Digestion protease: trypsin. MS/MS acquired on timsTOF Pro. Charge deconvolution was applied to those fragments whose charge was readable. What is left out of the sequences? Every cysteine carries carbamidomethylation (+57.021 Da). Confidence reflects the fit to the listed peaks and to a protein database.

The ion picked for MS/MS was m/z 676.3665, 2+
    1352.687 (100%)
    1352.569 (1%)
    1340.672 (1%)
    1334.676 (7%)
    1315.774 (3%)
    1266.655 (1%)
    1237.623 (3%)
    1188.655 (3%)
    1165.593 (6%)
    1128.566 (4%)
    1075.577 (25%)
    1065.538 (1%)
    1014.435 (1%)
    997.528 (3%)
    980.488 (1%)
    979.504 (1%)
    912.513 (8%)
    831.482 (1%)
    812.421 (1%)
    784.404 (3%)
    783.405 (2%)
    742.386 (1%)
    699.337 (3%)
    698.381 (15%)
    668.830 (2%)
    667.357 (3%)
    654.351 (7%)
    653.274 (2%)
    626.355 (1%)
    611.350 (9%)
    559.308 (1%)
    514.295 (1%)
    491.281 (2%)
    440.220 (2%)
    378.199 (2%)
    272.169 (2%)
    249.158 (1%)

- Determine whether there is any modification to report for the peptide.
  Yes, the peptide has hydroxyisobutyrylation on K4.

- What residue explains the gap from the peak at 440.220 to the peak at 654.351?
  Subtraction gives 214.131, which matches the residue mass of lysine (K) with hydroxyisobutyrylation (214.132).

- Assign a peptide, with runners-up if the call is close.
  - YIYK[hydroxyisobutyryl]SPELPR: 90%

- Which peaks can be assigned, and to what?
  249.158 a2, 272.169 y2, 440.220 b3, 491.281 internal-IYK[hydroxyisobutyryl], 514.295 y4, 611.350 y5, 626.355 a4, 654.351 b4, 667.357 p-H2O 2+, 698.381 y6, 912.513 y7, 1075.577 y8, 1188.655 y9

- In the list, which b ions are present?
  b3 and b4.

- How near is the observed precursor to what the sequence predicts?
  The calculated value is m/z 676.3665, and the resulting error is +0.1 ppm.

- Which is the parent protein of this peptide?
  Lysophosphatidylserine lipase ABHD12 (Abhd12, Q99LR1), residues 374 to 383.

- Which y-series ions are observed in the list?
  y2, y4, y5, y6, y7, y8 and y9.